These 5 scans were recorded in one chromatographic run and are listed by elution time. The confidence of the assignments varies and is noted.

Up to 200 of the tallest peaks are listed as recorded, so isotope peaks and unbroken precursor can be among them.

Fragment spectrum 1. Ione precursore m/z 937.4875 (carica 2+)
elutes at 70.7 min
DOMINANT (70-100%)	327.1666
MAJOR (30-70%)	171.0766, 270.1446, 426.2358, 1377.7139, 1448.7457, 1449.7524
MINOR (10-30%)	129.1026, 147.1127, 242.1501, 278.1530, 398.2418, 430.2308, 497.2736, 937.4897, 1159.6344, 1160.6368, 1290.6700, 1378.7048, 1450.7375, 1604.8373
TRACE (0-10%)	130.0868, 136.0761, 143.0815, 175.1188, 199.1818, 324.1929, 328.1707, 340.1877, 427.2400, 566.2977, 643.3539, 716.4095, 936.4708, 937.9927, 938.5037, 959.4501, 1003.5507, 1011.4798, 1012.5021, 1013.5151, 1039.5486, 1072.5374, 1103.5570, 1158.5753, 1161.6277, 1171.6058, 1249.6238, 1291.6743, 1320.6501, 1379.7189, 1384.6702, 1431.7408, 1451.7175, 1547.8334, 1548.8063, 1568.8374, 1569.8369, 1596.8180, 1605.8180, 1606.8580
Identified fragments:
147.11	y1
278.15	y2
716.41	y6
1003.55	y8
1159.63	y10
1290.67	y11
1377.71	y12
1448.75	y13
1604.84	y15
171.08	b2
270.14	b3
327.17	b4
426.24	b5
497.27	b6
1158.58	b12
1384.67	b14
1596.82	b16
129.10	y1-H2O
130.09	y1-NH3
566.30	b7-H2O
143.08	a2
242.15	a3
398.24	a5
1568.84	a16
937.49	prec 2+
340.19	internal PEL
328.17	b4 13C
427.24	b5 13C
937.99	prec 2+ 13C
1160.64	y10 13C
1291.67	y11 13C
1449.75	y13 13C
1569.84	a16 13C
Proposed peptide: [+26.0157]-SGVGVASMGVMRPELVMK, probability 90%
Mods: an acetaldehyde adduct on the N-terminus | Error: -1.0 ppm | Matched intensity: 80% | Backbone bonds with an ion: 12 of 17 | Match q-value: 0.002

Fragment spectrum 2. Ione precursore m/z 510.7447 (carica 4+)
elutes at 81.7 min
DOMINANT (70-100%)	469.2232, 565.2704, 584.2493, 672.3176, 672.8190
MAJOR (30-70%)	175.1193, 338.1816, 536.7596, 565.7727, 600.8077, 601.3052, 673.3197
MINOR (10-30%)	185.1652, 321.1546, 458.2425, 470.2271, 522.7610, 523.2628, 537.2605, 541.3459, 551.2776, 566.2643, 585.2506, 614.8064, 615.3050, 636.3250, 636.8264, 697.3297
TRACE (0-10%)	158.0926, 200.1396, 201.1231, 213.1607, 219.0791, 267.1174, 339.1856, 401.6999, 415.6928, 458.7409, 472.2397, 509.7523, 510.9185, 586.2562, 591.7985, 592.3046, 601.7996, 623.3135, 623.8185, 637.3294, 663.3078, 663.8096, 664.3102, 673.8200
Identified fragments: nothing assigned
Proposed peptide: no reliable match

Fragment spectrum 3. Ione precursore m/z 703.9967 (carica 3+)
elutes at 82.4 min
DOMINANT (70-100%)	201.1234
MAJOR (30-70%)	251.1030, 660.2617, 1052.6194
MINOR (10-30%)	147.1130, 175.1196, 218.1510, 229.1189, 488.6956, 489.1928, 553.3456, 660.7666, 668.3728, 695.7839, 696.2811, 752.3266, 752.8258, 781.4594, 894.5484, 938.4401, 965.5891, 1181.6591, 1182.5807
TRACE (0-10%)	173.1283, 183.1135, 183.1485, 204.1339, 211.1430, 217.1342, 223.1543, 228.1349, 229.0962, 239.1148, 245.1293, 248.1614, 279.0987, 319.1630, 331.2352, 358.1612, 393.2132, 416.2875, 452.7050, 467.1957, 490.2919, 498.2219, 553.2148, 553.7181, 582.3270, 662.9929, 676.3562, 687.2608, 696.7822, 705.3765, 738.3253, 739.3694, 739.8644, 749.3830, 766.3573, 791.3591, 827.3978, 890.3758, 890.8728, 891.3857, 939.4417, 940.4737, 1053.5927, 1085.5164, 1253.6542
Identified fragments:
147.11	y1
218.15	y2
331.24	y3
229.10	b2
467.20	b4
488.70	b9 2+
553.21	b10 2+
660.26	b12 2+
695.78	b13 2+
752.33	b14 2+
890.38	b16 2+
201.12	y2-NH3
687.26	b13-NH3 2+
489.19	b9 2+ 13C
553.72	b10 2+ 13C
660.77	b12 2+ 13C
696.28	b13 2+ 13C
696.78	b13 2+ 13C2
752.83	b14 2+ 13C
890.87	b16 2+ 13C
Proposed peptide: NNTHIATADEVDALFELAK with a calcium ion in place of two protons (+37.947 Da); the site is not settled, probability 90%

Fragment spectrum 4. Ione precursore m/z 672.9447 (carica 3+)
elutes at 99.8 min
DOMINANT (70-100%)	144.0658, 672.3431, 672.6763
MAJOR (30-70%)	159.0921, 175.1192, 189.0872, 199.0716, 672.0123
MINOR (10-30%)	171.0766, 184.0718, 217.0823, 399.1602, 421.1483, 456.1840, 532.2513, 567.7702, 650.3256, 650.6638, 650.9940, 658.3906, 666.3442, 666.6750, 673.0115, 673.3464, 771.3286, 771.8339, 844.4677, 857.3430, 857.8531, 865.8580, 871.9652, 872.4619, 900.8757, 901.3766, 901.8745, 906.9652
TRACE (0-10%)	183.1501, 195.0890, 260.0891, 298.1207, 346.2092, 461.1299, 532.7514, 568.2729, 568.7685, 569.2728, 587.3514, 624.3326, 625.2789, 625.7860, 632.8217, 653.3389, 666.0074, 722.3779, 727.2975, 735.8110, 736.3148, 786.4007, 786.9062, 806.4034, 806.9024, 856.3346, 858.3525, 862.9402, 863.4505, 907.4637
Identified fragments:
399.16	y4
456.18	y5
625.28	y12 2+
771.33	y14 2+
857.34	y16 2+
900.88	y17 2+
217.08	b2
199.07	b2-H2O
189.09	a2
260.09	internal SGD
625.79	y12 2+ 13C
771.83	y14 2+ 13C
901.38	y17 2+ 13C
901.87	y17 2+ 13C2
Proposed peptide: DTSGDYEDMLVALLGHGDA, carrying a calcium ion in place of two protons (+37.947 Da) at an undetermined site, probability 40% or another sequence or form, probability 60%

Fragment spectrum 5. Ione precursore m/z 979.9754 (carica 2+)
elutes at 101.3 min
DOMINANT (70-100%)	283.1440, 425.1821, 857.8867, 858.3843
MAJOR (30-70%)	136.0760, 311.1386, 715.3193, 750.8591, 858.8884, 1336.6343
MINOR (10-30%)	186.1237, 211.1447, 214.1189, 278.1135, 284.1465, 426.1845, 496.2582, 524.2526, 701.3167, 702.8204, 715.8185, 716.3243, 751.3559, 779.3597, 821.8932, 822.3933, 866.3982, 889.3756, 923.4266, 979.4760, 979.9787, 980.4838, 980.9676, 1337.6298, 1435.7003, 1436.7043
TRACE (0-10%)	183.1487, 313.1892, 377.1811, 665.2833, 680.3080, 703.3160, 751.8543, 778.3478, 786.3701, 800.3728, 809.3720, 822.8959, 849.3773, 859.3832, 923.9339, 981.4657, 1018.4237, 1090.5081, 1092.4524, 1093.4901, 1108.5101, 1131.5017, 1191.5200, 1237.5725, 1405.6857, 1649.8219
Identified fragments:
1237.57	y11
1336.63	y12
1435.70	y13
311.14	b2
425.18	b3
524.25	b4
889.38	b7
1018.42	b8
1131.50	b9
283.14	a2
496.26	a4
979.98	prec 2+
183.15	internal LP-CO
186.12	internal NV-CO
211.14	internal LP
214.12	internal NV
278.11	internal YN
313.19	internal NVV
377.18	internal YNV
136.08	Imm-Y
284.15	a2 13C
426.18	b3 13C
980.48	prec 2+ 13C
1337.63	y12 13C
1436.70	y13 13C
Proposed peptide: FYNVVVEELPSNVADLL plus a calcium ion in place of two protons (+37.947 Da), site not determined, probability 90%

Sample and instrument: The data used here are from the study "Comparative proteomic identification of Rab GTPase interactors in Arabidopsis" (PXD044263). The sample is from Arabidopsis thaliana. Conditions of this sample: strain: Col-0; material: roots; treatment: naphthyl acetic acid; dose: 5 µM; time: 3 days after treatment (17 days growth); medium: 0.3x Murashige and Skoog, 1% sucrose, liquid; extract: anti-GFP co-immunoprecipitation of crosslinked microsomes. The digesting enzyme was trypsin. Instrument of acquisition: Q Exactive.